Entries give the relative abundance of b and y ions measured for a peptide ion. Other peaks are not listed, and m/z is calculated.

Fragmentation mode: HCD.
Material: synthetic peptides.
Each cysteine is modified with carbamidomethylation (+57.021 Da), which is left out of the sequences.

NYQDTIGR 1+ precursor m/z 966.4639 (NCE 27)
175.119 <17> = y1
232.140 <8> = y2
345.224 <8> = y3
406.172 <12> = b3
446.272 <100> = y4
521.199 <8> = b4
561.299 <6> = y5
622.247 <17> = b5
735.331 <8> = b6

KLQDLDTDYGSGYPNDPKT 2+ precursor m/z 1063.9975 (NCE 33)
242.186 <6> = b2
248.160 <16> = y2
345.213 <100> = y3
370.245 <10> = b3
460.240 <5> = y4
485.272 <13> = b4
574.283 <4> = y5
598.356 <10> = b5
671.336 <51> = y6
713.383 <15> = b6
814.430 <4> = b7
834.399 <4> = y7
891.421 <5> = y8
929.457 <14> = b8
978.453 <2> = y9
1035.474 <7> = y10
1092.521 <5> = b9
1149.542 <2> = b10
1198.537 <5> = y11
1293.596 <3> = b12
1414.612 <2> = y13
1456.659 <6> = b13

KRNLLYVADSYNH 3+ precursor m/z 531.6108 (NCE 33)
156.077 <100> = y1
256.669 <3> = b4++
270.120 <26> = y2
285.203 <2> = b2
313.211 <8> = b5++
394.742 <10> = b6++
399.246 <3> = b3
433.183 <6> = y3
444.277 <3> = b7++
512.330 <11> = b4
520.215 <16> = y4
537.309 <2> = b9++
625.414 <19> = b5
635.242 <18> = y5
706.279 <31> = y6
788.478 <17> = b6
805.348 <8> = y7
887.546 <3> = b7
968.411 <3> = y8

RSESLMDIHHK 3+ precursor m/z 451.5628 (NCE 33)
147.113 <8> = y1
211.119 <3> = y3++
230.611 <2> = b4++
244.140 <2> = b2
267.661 <9> = y4++
284.172 <37> = y2
325.174 <4> = y5++
373.183 <23> = b3
390.695 <6> = y6++
421.231 <27> = y3
460.215 <100> = b4
534.315 <17> = y4
573.299 <91> = b5
649.342 <40> = y5
704.340 <7> = b6
780.382 <20> = y6
819.367 <36> = b7
932.451 <6> = b8
1069.510 <5> = b9

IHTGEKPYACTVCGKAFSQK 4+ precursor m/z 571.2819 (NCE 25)
251.150 <30> = b2
352.198 <4> = b3
539.590 <7> = y14+++
644.310 <15> = y17+++
677.992 <100> = y18+++
678.824 <4> = y12++
679.332 <4> = b12++
808.882 <7> = y14++

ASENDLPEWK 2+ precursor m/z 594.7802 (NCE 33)
147.113 <14> = y1
159.076 <12> = b2
288.119 <1> = b3
333.192 <48> = y2
462.235 <6> = y3
517.189 <4> = b5
559.287 <100> = y4
672.372 <20> = y5
787.398 <13> = y6
901.441 <23> = y7
1030.484 <7> = y8
1117.516 <3> = y9

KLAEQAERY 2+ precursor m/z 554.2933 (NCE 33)
242.186 <7> = b2
313.223 <3> = b3
338.182 <6> = y2
442.266 <1> = b4
463.756 <3> = b8++
467.225 <3> = y3
538.262 <9> = y4
666.321 <19> = y5
795.363 <22> = y6
866.400 <100> = y7
979.484 <52> = y8

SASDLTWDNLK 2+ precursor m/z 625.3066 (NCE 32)
147.113 <12> = y1
159.076 <79> = b2
246.108 <12> = b3
260.197 <8> = y2
338.177 <2> = y5++
361.135 <25> = b4
374.240 <24> = y3
388.701 <2> = y6++
474.219 <5> = b5
489.267 <31> = y4
575.267 <3> = b6
675.346 <65> = y5
776.394 <100> = y6
889.478 <35> = y7
1004.505 <25> = y8
1091.537 <53> = y9
1162.574 <2> = y10

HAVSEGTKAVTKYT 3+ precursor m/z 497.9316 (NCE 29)
120.066 <36> = y1
209.103 <100> = b2
283.129 <86> = y2
308.172 <29> = b3
395.204 <7> = b4
405.740 <14> = y7++
411.224 <14> = y3
441.227 <43> = b9++
484.774 <29> = y9++
490.762 <29> = b10++
512.271 <21> = y4
524.246 <29> = b5
541.285 <21> = b11++
581.268 <14> = b6
592.812 <14> = y11++
605.333 <100> = b12++
611.340 <14> = y5
642.346 <29> = y12++
677.864 <36> = y13++
682.315 <21> = b7
682.377 <21> = y6
686.865 <14> = b13++
980.516 <7> = b10

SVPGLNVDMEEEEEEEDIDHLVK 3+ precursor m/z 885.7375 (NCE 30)
147.113 <58> = y1
187.108 <54> = b2
246.181 <25> = y2
359.265 <21> = y3
362.721 <8> = y6++
484.756 <8> = y8++
496.324 <54> = y4
549.277 <17> = y9++
611.351 <50> = y5
613.799 <21> = y10++
678.320 <8> = y11++
724.435 <37> = y6
742.841 <8> = y12++
807.362 <8> = y13++
839.462 <71> = y7
871.884 <8> = y14++
937.404 <33> = y15++
968.505 <67> = y8
994.917 <54> = y16++
1044.452 <33> = y17++
1097.547 <63> = y9
1101.473 <54> = y18++
1158.015 <17> = y19++
1186.526 <29> = y20++
1226.590 <75> = y10
1235.052 <100> = y21++
1355.633 <29> = y11
1484.675 <21> = y12

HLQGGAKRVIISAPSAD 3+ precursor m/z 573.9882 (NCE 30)
134.045 <17> = y1
205.082 <23> = y2
251.150 <25> = b2
292.114 <3> = y3
379.209 <3> = b3
389.167 <37> = y4
460.204 <2> = y5
530.822 <6> = b10++
587.364 <10> = b11++
630.880 <11> = b12++
666.399 <100> = b13++
714.925 <4> = b14++
758.441 <39> = b15++
793.960 <9> = b16++

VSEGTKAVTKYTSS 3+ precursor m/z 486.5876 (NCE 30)
106.050 <6> = y1
187.108 <16> = b2
193.082 <7> = y2
294.130 <4> = y3
457.193 <3> = y4
492.772 <4> = y9++
543.295 <3> = y10++
571.806 <19> = y11++
585.288 <5> = y5
636.328 <32> = y12++
673.352 <8> = b7
679.844 <100> = y13++
686.336 <12> = y6
785.404 <5> = y7
856.441 <8> = y8
984.536 <2> = y9

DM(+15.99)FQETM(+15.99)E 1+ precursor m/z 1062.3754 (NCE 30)
263.070 <100> = b2
295.096 <27> = y2
396.144 <22> = y3
410.138 <42> = b3
525.186 <9> = y4
538.197 <27> = b4
653.245 <8> = y5
667.239 <22> = b5
768.287 <10> = b6
800.313 <7> = y6

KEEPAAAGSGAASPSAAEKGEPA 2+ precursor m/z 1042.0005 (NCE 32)
187.108 <25> = y2
258.145 <7> = b2
387.187 <27> = b3
484.240 <4> = b4
501.267 <18> = y5
555.277 <10> = b5
626.314 <15> = b6
630.309 <11> = y6
656.312 <4> = b15++
697.352 <21> = b7
701.346 <5> = y7
727.350 <5> = b17++
754.373 <7> = b8
841.405 <11> = b9
848.910 <10> = y20++
884.429 <21> = b20++
898.427 <5> = b10
948.950 <100> = b21++
956.468 <18> = y10
969.464 <10> = b11
1040.501 <15> = b12
1043.500 <9> = y11
1127.533 <34> = b13
1382.655 <6> = b16
1386.650 <14> = y16
1453.692 <6> = b17
1457.687 <10> = y17
1582.734 <12> = b18